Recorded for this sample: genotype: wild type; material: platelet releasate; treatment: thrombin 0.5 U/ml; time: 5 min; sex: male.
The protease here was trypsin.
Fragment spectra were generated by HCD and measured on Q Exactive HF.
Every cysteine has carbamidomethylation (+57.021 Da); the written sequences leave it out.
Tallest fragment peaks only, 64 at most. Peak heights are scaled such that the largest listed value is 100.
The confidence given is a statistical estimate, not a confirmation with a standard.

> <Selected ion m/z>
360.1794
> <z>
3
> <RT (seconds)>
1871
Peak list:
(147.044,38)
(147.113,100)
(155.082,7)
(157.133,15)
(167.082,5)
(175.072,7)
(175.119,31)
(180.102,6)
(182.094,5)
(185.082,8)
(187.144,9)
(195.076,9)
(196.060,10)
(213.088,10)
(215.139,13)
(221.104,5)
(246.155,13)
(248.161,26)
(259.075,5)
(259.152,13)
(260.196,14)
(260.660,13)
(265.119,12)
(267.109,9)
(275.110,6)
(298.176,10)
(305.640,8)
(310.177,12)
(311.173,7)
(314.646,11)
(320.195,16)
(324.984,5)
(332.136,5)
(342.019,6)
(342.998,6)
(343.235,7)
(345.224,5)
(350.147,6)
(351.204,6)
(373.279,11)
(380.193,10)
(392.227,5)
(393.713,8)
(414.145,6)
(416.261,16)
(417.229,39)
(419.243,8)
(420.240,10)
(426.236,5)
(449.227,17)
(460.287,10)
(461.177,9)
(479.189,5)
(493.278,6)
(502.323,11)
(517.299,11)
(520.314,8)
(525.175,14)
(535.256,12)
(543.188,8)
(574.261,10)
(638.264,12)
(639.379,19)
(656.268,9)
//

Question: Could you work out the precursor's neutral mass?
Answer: M = (m/z − 1.00728) × 3 = 1077.516 Da.

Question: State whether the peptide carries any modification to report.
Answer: Yes, list oxidation on M3.

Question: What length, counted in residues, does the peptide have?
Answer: Residue count: 8.

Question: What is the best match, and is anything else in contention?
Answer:
* YEM(+15.99)HELLK - 99%

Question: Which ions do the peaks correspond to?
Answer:
- 147.113: y1
- 187.144: y3^2+
- 260.196: y2
- 265.119: a2
- 320.195: y5^2+
- 373.279: y3
- 380.193: HEL internal
- 393.713: y6^2+
- 414.145: EM(+15.99)H internal
- 449.227: y7-18^2+
- 493.278: HELL internal
- 502.323: y4
- 543.188: EM(+15.99)HE internal
- 639.379: y5